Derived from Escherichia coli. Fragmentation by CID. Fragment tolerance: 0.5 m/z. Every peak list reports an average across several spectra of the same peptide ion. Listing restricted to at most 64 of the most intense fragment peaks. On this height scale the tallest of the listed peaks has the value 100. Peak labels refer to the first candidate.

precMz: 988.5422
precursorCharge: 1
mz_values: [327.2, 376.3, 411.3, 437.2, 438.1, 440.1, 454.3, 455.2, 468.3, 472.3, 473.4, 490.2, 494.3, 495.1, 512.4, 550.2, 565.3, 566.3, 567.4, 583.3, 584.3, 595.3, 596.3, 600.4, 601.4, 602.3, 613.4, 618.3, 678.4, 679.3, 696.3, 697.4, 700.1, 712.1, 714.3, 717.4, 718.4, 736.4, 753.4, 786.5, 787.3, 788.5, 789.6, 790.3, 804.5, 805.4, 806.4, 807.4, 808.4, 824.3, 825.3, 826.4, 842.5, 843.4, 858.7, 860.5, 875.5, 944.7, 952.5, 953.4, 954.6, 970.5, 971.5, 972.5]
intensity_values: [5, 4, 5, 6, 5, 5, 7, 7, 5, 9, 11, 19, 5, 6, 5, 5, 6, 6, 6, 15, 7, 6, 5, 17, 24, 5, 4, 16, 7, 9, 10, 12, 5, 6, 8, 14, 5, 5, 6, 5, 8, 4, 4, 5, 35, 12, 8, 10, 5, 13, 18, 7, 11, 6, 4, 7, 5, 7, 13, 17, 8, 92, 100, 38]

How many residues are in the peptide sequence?
Residue count: 9.

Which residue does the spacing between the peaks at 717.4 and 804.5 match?
Gap of 87.1 observed, consistent with residue mass 87.0 for serine (S).

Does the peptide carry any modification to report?
No, none.

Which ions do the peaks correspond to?
472.3 → y4-H2O+
490.2 → y4+
600.4 → y5-H2O+
618.3 → y5+
696.3 → b7-H2O+
717.4 → y6+
718.4 → y6+ isotope
804.5 → y7+
805.4 → y7+ isotope
824.3 → b8-H2O+
842.5 → b8+
843.4 → b8+ isotope
970.5 → p-H2O+
971.5 → p-NH3+

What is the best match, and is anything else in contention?
IASVQNTQK
Match confidence: 99%

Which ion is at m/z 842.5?
m/z 842.5 corresponds to b8+, i.e. the first 8 residues (IASVQNTQ), charge 1+.